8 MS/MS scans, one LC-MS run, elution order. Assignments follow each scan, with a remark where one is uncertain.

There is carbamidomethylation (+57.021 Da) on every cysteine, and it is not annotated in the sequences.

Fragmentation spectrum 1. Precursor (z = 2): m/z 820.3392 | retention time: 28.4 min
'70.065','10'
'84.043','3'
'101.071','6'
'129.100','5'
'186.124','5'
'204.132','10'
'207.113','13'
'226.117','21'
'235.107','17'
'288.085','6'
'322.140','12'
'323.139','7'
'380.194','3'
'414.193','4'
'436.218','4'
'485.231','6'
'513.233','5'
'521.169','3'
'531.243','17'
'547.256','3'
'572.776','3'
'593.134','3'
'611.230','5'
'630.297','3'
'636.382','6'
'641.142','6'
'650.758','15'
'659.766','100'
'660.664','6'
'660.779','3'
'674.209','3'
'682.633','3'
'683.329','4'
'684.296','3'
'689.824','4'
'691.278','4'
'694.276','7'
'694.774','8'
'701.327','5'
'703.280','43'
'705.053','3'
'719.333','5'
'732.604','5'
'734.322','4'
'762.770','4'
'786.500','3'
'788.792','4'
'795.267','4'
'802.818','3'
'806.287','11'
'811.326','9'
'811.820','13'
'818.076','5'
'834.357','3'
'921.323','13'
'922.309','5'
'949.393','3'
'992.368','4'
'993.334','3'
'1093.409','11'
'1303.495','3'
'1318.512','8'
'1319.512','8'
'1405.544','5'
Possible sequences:
1. SFSPQTADDCPDDGK (0.99)
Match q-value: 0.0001 | Organism: Haloferax mediterranei
Assignments:
70.065  immonium P
101.071  immonium Q
186.124  y2-H2O
204.132  y2
207.113  a2
226.117  int(PQ)
235.107  b2
322.140  b3
513.233  y5-H2O
531.243  y5
547.256  b5
611.230  y11(2+)
630.297  b6-H2O
650.758  y12-H2O(2+)
659.766  y12(2+)
691.278  y6
694.276  y13-H2O(2+)
694.774  y13-NH3(2+)
701.327  b7-H2O
703.280  y13(2+)
719.333  b7
806.287  y7
811.326  parent-H2O(2+)
811.820  parent-NH3(2+)
834.357  b8
921.323  y8
949.393  b9
992.368  y9
1093.409  y10
1303.495  b12-H2O
1318.512  y12
1319.512  y12 13C
1405.544  y13

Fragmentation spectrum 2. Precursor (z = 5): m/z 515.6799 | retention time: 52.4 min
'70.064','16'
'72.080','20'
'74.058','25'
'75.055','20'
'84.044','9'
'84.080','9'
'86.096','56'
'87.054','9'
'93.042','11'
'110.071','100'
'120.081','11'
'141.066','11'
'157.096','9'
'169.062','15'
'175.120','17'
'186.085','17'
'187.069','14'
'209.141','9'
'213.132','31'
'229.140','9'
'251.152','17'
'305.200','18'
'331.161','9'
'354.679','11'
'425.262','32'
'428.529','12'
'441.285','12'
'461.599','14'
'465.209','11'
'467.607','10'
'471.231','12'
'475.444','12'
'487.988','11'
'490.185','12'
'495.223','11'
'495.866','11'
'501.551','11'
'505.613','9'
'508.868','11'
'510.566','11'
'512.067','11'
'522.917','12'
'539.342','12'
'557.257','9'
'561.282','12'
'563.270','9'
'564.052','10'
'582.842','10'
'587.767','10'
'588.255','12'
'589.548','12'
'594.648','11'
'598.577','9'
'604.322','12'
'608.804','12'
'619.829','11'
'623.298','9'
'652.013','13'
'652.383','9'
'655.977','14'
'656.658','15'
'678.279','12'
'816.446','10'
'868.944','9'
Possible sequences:
1. GQHVTVHADGGDVHGVIGQTAIHLR (0.85)
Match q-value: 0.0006 | Organism: Haloferax mediterranei
Assignments:
72.080  immonium V
74.058  immonium T
84.044  immonium Q-NH3
86.096  immonium L/I
110.071  immonium H
157.096  int(GV)
169.062  b2-NH3
175.120  y1
186.085  b2
213.132  y3(2+)
251.152  int(IH)
305.200  y5(2+)
425.262  y3
467.607  y13(3+)
512.067  parent-H2O(5+)
522.917  b16(3+)
582.842  y11(2+)
587.767  b12(2+)
604.322  b6-H2O
655.977  b20(3+)
868.944  b18(2+)

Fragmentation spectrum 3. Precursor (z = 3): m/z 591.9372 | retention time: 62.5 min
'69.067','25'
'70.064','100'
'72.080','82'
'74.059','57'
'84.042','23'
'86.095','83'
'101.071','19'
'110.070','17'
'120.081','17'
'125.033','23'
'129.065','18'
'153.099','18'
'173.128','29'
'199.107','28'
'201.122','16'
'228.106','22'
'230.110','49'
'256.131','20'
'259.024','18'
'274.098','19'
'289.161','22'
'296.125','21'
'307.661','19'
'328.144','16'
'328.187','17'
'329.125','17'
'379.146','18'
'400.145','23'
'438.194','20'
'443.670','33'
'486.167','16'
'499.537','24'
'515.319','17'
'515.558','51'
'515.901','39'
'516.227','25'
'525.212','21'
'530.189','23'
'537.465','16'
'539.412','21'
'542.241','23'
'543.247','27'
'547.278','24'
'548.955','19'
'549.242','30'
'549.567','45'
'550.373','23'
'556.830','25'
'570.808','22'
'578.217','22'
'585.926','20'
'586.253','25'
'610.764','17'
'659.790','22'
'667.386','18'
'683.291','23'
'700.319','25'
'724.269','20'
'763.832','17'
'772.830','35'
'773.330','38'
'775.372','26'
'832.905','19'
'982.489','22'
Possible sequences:
1. GATPEVTDVFGHYEDH (0.90)
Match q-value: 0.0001 | Organism: Haloferax mediterranei
Assignments:
70.064  immonium P
72.080  immonium V
74.059  immonium T
101.071  a2
110.070  immonium H
120.081  immonium F
129.065  b2
230.110  b3
379.146  y6(2+)
400.145  y3
438.194  b5-H2O
443.670  y7-H2O(2+)
515.558  y13(3+)
542.241  int(PEVTD)
549.242  y14(3+)
585.926  parent-H2O(3+)
586.253  parent-NH3(3+)
659.790  y11(2+)
763.832  y13-H2O(2+)
772.830  y13(2+)
773.330  y13(2+) 13C

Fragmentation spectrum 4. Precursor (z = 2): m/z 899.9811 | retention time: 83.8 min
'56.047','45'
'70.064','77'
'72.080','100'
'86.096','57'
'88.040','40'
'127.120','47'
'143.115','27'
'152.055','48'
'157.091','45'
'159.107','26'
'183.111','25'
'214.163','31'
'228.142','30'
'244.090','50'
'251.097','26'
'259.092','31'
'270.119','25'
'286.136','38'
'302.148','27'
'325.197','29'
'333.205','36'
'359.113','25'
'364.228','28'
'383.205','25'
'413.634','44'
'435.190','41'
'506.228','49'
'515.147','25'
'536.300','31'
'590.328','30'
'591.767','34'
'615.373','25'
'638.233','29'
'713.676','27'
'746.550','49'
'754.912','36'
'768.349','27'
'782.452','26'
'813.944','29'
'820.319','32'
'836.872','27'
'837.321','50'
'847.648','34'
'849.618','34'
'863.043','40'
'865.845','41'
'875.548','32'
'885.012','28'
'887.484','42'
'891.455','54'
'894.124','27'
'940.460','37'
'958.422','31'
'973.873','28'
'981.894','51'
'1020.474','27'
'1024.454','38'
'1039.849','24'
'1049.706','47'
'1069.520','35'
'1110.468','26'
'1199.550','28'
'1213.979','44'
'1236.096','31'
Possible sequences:
1. ARPDALEEVLDAATTAR (0.60)
Assignments:
70.064  immonium P
72.080  immonium V
86.096  immonium L/I
88.040  immonium D
228.142  b2
325.197  b3
590.328  y6
891.455  parent-NH3(2+)

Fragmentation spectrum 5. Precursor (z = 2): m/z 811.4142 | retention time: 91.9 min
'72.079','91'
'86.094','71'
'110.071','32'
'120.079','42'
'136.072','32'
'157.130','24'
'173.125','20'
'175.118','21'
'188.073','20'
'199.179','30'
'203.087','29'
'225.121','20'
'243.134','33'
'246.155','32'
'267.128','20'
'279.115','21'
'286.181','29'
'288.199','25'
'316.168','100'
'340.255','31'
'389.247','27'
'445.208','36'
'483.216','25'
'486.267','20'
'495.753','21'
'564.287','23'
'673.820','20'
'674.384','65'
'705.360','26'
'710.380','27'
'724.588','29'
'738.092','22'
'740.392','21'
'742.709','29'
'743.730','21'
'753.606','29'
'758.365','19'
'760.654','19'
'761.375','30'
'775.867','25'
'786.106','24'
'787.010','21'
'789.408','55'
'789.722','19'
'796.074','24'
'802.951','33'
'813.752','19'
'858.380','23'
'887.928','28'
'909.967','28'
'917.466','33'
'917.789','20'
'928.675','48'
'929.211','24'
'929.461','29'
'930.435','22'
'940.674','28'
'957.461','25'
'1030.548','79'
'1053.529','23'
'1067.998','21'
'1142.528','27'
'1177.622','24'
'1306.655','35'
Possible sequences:
1. MAIEFLQDGDLTLR (0.99)
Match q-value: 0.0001 | Organism: Haloferax mediterranei
Assignments:
86.094  immonium L/I
120.079  immonium F
175.118  y1
203.087  b2
288.199  y2
316.168  b3
389.247  y3
445.208  b4
674.384  y6
705.360  b6
710.380  y12(2+)
789.408  y7
917.466  y8
930.435  b8-H2O
1030.548  y9
1177.622  y10
1306.655  y11

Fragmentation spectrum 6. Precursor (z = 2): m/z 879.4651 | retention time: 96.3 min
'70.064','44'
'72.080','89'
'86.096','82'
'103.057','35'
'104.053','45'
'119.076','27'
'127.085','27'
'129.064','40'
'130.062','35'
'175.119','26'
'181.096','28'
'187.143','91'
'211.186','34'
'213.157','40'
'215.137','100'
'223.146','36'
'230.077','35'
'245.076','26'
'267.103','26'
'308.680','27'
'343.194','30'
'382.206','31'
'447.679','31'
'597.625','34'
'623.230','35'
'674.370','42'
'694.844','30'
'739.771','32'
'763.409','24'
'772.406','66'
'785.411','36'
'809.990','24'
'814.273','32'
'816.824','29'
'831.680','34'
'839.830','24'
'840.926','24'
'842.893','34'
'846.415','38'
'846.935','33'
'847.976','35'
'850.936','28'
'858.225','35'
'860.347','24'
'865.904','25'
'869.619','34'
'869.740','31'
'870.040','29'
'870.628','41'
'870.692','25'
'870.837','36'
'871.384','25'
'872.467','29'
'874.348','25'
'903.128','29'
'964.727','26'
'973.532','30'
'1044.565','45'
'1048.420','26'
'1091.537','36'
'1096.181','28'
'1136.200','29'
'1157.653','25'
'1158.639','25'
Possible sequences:
1. TIGAGGGSIAWLDGELLK (0.90)
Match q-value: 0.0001 | Organism: Haloferax mediterranei
Assignments:
86.096  immonium L/I
187.143  a2
215.137  b2
343.194  b4
382.206  b5-H2O
674.370  y6
763.409  y16-H2O(2+)
772.406  y16(2+)
785.411  b10
973.532  y8
1044.565  y9
1157.653  y10

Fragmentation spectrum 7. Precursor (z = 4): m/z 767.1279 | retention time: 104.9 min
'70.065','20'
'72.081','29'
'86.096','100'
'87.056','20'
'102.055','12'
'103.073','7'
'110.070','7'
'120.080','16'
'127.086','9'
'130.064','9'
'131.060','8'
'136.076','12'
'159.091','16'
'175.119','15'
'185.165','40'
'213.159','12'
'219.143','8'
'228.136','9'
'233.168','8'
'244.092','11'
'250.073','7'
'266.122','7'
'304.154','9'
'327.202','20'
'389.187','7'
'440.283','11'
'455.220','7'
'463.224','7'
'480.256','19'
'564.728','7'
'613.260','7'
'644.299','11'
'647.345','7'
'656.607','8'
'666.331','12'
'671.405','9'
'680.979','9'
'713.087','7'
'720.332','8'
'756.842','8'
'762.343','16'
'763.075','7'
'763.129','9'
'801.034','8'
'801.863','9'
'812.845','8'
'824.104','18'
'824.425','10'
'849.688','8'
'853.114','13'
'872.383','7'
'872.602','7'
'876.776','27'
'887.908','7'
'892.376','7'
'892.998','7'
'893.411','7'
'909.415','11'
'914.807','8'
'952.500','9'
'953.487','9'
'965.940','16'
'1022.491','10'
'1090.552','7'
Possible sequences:
1. HQIMPYPDRWDYISAGLLNEWAYAR (0.90)
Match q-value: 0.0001 | Organism: Haloferax mediterranei
Assignments:
70.065  immonium P
86.096  immonium L/I
87.056  immonium N
102.055  immonium E
110.070  immonium H
136.076  immonium Y
159.091  immonium W
175.119  y1
266.122  b2
304.154  b5(2+)
389.187  y6-H2O(2+)
455.220  y7(2+)
463.224  y4-NH3
480.256  y4
644.299  b16(3+)
666.331  y5
720.332  b11(2+)
801.863  b12(2+)
893.411  b14-NH3(2+)
909.415  y7
965.940  b16(2+)
1022.491  y8

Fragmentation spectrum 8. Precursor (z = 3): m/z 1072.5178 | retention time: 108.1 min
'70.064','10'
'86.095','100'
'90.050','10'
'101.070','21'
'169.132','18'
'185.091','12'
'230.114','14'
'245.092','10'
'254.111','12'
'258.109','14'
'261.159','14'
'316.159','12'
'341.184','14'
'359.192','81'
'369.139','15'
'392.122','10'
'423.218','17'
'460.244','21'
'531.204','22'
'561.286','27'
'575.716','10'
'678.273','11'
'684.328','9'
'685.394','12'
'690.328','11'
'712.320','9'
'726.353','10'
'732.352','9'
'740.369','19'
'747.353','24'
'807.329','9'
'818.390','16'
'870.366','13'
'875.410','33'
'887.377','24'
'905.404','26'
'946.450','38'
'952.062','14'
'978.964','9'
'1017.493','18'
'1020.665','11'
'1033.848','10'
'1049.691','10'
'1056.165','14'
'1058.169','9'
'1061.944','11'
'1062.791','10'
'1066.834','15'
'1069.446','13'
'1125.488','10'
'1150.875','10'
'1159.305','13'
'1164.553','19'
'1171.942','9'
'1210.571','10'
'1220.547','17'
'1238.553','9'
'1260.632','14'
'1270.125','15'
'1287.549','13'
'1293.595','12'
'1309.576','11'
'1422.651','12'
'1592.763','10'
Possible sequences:
1. EEQGSFQVGYLAGLLTTQEFAAGAGETTPDK (0.99)
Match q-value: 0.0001 | Organism: Haloferax mediterranei
Assignments:
70.064  immonium P
86.095  immonium L/I
101.070  immonium Q
230.114  int(TQ)
258.109  int(EQ)
341.184  y3-H2O
359.192  y3
369.139  b3-H2O
460.244  y4
531.204  b5
561.286  y5
678.273  b6
690.328  y6
747.353  y7
818.390  y8
875.410  y9
905.404  b8
946.450  y10
1017.493  y11
1066.834  parent-NH3(3+)
1125.488  b10
1164.553  y12
1210.571  a11
1220.547  b11-H2O
1238.553  b11
1260.632  y25-H2O(2+)
1293.595  y13

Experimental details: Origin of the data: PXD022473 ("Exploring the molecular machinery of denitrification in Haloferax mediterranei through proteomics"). Taxonomy: Haloferax mediterranei ATCC 33500. Recorded for this sample: strain: R-4 (ATCC 33500); material: membrane fraction (detergent micelles); genotype: wild type; treatment: anaerobic with 50 mM nitrate (denitrifying); time: 6 days anaerobic incubation; medium: 20% salt water with 0.5% yeast extract; extract: Triton X-100 solubilised membrane proteins; method: reversed-phase peptide LC, positive ESI QTOF, Auto MS/MS. Digestion was done with trypsin. Which fragmentation method? CID.